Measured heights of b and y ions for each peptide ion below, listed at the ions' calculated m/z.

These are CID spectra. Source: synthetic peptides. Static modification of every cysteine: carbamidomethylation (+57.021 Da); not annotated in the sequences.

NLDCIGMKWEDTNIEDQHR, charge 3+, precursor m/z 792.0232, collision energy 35
228.13 2 b2
278.14 1 y4^2+
312.18 3 y2
342.66 3 y5^2+
343.16 6 b3
399.20 6 y6^2+
440.24 13 y3
456.22 4 y7^2+
503.19 8 b4
506.74 14 y8^2+
555.26 21 y4
564.26 12 y9^2+
616.28 7 b5
624.28 5 b10^2+
628.78 10 y10^2+
673.30 12 b6
681.79 9 b11^2+
684.31 55 y5
721.82 13 y11^2+
732.32 16 b12^2+
785.87 12 y12^2+
797.39 10 y6
804.34 7 b7
845.88 21 b14^2+
851.39 8 y13^2+
879.90 73 y14^2+
910.40 6 b15^2+
911.43 19 y7
932.43 9 b8
936.44 29 y15^2+
1012.48 15 y8
1016.45 36 y16^2+
1031.95 5 b17^2+
1073.97 100 y17^2+
1100.48 21 b18^2+
1118.51 5 b9
1127.51 14 y9
1130.51 5 y18^2+
1247.55 4 b10
1256.55 5 y10
1362.58 7 b11
1442.63 3 y11
1463.63 1 b12
1577.67 1 b13
1690.76 1 b14

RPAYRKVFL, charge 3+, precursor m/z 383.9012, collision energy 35
132.10 13 y1
163.10 1 b3^2+
244.63 1 b4^2+
253.67 1 y4^2+
254.16 3 b2
279.17 15 y2
322.68 5 b5^2+
325.20 6 b3
378.24 15 y3
386.73 4 b6^2+
436.27 45 b7^2+
448.77 1 y7^2+
488.26 2 b4
497.30 17 y8^2+
506.33 1 y4
509.80 100 b8^2+
644.36 1 b5
662.43 1 y5
825.50 1 y6
871.53 1 b7
896.54 1 y7
993.59 1 y8

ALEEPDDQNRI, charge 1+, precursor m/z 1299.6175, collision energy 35
402.25 1 y3
530.30 64 y4
540.27 1 b5
645.33 64 y5
760.36 4 y6
857.41 100 y7
898.38 2 b8
986.45 51 y8
1012.42 3 b9
1115.50 11 y9
1168.52 27 b10
1228.58 3 y10

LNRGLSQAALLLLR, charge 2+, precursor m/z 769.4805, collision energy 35
228.13 2 b2
288.20 6 y2
384.24 39 b3
385.22 6 b7^2+
385.27 6 y7^2+
401.29 13 y3
420.74 2 b8^2+
441.26 7 b4
449.30 2 y8^2+
456.26 11 b9^2+
512.80 15 b10^2+
514.37 16 y4
549.36 3 y10^2+
554.34 13 b5
569.34 9 b11^2+
627.46 18 y5
641.37 11 b6
655.92 30 y12^2+
682.42 5 b13^2+
698.49 28 y6
712.94 19 y13^2+
769.43 1 b7
769.53 1 y7
840.47 11 b8
897.59 25 y8
911.51 25 b9
984.62 70 y9
1024.59 41 b10
1097.70 14 y10
1137.67 46 b11
1154.73 100 y11
1250.76 32 b12
1310.83 1 y12
1363.84 51 b13
1424.87 1 y13

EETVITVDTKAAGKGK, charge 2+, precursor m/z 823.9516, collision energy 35
259.09 2 b2
332.23 2 y3
360.14 5 b3
389.25 6 y4
438.25 1 y9^2+
459.21 7 b4
460.29 8 y5
487.79 1 y10^2+
531.32 15 y6
538.31 5 y11^2+
572.29 6 b5
594.85 11 y12^2+
644.39 11 y13^2+
658.34 1 b13^2+
659.42 8 y7
673.34 6 b6
694.91 32 y14^2+
722.39 2 b14^2+
750.90 23 b15^2+
759.43 37 y15^2+
760.47 69 y8
772.41 6 b7
875.49 52 y9
887.44 6 b8
974.56 31 y10
988.48 3 b9
1075.61 100 y11
1116.58 2 b10
1187.62 6 b11
1188.69 49 y12
1258.65 8 b12
1287.76 5 y13
1315.67 3 b13
1388.81 3 y14
1443.77 9 b14
1500.79 1 b15